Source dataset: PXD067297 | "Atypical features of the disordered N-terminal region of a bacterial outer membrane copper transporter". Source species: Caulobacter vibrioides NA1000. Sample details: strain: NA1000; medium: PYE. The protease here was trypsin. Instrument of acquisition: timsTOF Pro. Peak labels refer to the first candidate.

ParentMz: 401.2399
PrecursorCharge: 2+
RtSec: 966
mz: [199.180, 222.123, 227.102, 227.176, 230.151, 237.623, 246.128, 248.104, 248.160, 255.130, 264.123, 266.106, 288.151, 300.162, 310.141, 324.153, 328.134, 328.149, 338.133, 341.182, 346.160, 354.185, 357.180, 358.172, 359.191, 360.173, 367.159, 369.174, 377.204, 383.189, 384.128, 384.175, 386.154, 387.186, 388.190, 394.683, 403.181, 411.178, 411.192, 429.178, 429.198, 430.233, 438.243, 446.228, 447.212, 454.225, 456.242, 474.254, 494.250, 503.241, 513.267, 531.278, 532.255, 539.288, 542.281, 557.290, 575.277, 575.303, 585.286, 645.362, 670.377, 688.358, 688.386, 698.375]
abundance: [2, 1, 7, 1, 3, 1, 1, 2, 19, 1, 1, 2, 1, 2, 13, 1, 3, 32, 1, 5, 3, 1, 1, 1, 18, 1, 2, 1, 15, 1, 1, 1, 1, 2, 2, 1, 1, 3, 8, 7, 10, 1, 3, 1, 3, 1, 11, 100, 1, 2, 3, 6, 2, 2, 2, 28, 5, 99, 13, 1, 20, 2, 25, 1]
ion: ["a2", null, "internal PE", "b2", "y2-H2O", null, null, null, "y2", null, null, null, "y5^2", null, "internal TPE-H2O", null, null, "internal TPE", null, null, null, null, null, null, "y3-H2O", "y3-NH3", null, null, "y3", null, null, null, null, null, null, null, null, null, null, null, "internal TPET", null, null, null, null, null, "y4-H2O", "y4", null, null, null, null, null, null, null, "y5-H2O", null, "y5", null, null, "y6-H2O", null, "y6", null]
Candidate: IITPETK (0.99)
Chemical formula: C36H64N8O12
Bond coverage: 5 of 6
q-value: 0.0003
Order not shown by the fragments: T6-K7